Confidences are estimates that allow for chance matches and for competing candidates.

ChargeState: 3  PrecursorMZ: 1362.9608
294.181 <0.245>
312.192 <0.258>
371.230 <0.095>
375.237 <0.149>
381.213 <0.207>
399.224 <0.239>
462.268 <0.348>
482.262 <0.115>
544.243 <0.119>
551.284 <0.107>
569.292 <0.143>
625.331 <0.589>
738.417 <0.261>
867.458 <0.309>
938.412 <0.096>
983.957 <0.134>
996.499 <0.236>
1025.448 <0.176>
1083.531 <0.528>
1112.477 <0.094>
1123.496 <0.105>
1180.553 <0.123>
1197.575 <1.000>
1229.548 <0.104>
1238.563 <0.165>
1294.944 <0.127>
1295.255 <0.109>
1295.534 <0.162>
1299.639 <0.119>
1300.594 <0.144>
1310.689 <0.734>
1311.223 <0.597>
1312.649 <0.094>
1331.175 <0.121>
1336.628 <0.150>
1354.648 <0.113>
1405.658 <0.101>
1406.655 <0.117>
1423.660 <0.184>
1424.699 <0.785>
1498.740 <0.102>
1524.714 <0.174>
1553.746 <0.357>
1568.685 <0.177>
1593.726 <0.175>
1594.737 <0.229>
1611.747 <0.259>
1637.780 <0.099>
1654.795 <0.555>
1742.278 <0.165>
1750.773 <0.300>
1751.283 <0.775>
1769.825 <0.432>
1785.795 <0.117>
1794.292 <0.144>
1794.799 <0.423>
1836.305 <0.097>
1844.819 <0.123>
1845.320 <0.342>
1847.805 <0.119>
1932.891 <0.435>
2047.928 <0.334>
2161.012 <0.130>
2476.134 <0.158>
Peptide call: TSPLTSPTNC[Propionamide]SHGGLSPSMLDYDTENLNSEEIYSSLR (prob. 0.99)
Precursor error: +3.3 ppm; Share of listed intensity explained: 76%; Bond coverage: 20 of 36; Measured neutral mass: 4085.861 Da
Ions assigned:
  294.18 internal PLT-H2O
  312.19 internal PLT
  371.23 a4+
  375.24 y3+
  381.21 b4-H2O+
  399.22 b4+
  462.27 y4+
  482.26 b5-H2O+
  544.24 internal PSMLD
  569.29 b6-H2O+
  625.33 y5+
  738.42 y6+
  867.46 y7+
  996.50 y8+
  1083.53 y9+
  1180.55 y10-NH3+
  1197.58 y10+
  1229.55 y21-H2O++
  1238.56 y21++
  1424.70 y12+
  1524.71 b15+
  1553.75 y13+
  1593.73 b16-H2O+
  1594.74 b16-H2O+ iso1
  1611.75 b16+
  1637.78 y14-NH3+
  1654.80 y14+
  1742.28 y31-NH3++
  1750.77 y31++
  1751.28 y31++ iso1
  1769.83 y15+
  1785.80 y32-NH3++
  1794.29 y32++
  1794.80 y32++ iso1
  1836.31 y33-NH3++
  1844.82 y33++
  1845.32 y33++ iso1
  1847.81 b34-H2O++
  1932.89 y16+
  2047.93 y17+
  2161.01 y18+
  2476.13 y21+

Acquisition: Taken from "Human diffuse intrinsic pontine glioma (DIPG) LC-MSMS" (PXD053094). The sample was prepared from Homo sapiens. The study examines how H3.3K27M oncohistones drive CREB5/ID1 expression to sustain stem-like states in diffuse intrinsic pontine glioma cells, and how CREB5 cooperates with BRG1. Flag-tag immunoprecipitation coupled with mass spectrometry was used to identify interaction partners of a Flag-tagged bait, compared with an empty-vector control. Conditions of this sample: material: anti-Flag immunoprecipitate from whole-cell lysate; extract: Flag affinity pull-down, SDS-PAGE gel bands. Proteolytic enzyme: trypsin. Peptides were fragmented with HCD and the spectra were recorded on Q Exactive HF.